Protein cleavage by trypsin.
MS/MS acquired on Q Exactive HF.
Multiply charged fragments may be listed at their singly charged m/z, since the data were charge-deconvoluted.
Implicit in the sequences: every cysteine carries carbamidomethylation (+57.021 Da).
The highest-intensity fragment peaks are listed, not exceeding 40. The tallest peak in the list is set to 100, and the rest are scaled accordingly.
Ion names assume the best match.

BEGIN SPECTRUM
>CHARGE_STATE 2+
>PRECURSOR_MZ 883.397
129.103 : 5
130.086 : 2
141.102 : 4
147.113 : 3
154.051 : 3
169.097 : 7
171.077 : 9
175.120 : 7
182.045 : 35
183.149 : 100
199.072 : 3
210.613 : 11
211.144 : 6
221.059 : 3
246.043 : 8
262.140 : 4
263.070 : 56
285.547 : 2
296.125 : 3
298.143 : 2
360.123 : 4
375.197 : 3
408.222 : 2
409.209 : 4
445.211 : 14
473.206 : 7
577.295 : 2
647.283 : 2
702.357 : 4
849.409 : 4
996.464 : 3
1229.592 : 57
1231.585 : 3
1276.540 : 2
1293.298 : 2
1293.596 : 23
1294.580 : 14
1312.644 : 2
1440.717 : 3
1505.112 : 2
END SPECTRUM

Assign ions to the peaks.
175.120 y1 | 375.197 y3 | 702.357 y6 | 849.409 y7 | 996.464 y8 | 1293.596 y11 | 263.070 b2 | 360.123 b3 | 473.206 b4 | 1229.592 y11-CH4SO | 1276.540 y11-NH3 | 199.072 b2-CH4SO | 296.125 b3-CH4SO | 409.209 b4-CH4SO | 577.295 b6-CH4SO | 445.211 a4

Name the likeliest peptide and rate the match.
DM(ox)PIPAEM(ox)FAQQAER
Estimated confidence: confident

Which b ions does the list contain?
b2, b3 and b4.

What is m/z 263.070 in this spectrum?
m/z: 263.070 | Ion: b2 | Description: the first 2 residues (DM), charge 1+